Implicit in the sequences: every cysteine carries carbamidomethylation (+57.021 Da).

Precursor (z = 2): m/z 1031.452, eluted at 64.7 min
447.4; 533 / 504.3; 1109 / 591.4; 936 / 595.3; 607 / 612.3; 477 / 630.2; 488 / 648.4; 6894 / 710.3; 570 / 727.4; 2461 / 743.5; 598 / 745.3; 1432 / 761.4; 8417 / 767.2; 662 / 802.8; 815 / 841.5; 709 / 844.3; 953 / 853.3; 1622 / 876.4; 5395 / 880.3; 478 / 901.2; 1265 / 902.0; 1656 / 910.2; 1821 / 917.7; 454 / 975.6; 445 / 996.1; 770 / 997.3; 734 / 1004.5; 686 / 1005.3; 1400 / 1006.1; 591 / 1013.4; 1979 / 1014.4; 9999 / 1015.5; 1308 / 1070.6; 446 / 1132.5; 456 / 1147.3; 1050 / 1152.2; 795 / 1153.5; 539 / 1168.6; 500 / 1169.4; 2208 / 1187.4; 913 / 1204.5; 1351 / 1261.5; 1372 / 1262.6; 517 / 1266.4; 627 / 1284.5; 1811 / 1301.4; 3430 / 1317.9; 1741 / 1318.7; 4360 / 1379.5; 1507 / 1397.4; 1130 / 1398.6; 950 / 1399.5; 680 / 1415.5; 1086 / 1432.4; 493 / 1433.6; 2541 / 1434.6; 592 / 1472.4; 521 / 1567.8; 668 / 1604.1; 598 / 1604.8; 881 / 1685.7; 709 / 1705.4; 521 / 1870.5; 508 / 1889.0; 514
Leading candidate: GWNTGNNGGGN(deam)GVDLGSGSGGAR
Probability: 0.95
Other contenders: -
Molecular formula: C81H124N30O34 | Theoretical neutral mass: 2060.8896 Da | Share of listed intensity explained: 57% | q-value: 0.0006 | Organism: Nephila pilipes | Neutral mass: 2060.889 Da
Annotation: y5+ at 447.4, y6+ at 504.3, y7+ at 591.4, b6-H2O+ at 612.3, y8+ at 648.4, b7-NH3+ at 727.4, y9-H2O+ at 743.5, y9+ at 761.4, y19++ at 802.8, b9-NH3+ at 841.5, y20++ at 853.3, y10+ at 876.4, y21++ at 910.2, y11+ at 975.6, b11-NH3+ at 1013.4, y13+ at 1147.3, b13-H2O+ at 1168.6, b13-NH3+ at 1169.4, y14-NH3+ at 1187.4, y14+ at 1204.5, y15+ at 1261.5, y15+ iso1 at 1262.6, b14-NH3+ at 1284.5, b14+ at 1301.4, y16+ at 1318.7, y17-NH3+ at 1415.5, b19-NH3+ at 1685.7

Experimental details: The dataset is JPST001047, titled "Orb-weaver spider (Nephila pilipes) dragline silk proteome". Sample organism: Nephila pilipes. Proteomic characterisation of dragline silk from the orb-weaver spider Nephila pilipes. Three silk samples were each analysed in three repeated injections; there are no experimental groups. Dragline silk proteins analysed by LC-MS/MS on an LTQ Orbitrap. For digestion, trypsin was used. Instrument used: LTQ Orbitrap. Low-resolution MS/MS; allow 0.5 m/z on fragment masses.